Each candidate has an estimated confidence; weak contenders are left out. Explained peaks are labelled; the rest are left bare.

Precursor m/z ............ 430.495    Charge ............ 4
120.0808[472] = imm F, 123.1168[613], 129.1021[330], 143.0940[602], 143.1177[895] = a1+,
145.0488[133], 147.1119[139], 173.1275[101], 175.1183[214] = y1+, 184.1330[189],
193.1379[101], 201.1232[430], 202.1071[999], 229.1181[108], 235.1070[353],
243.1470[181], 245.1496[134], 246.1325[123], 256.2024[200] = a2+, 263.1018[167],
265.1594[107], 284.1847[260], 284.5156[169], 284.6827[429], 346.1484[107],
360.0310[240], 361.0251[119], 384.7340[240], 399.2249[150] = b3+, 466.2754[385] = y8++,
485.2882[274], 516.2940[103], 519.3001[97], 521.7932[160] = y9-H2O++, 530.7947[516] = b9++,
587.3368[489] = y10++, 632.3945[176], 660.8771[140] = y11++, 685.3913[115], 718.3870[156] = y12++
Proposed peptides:
1. (+57.02)-LIDFLESGKTNLRR, probability 35%
2. another sequence or form, probability 65%

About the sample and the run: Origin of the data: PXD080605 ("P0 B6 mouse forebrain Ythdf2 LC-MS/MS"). Material from Mus musculus was analysed. Digest: trypsin. The mass spectrometer used was Q Exactive Plus, with HCD as the fragmentation method.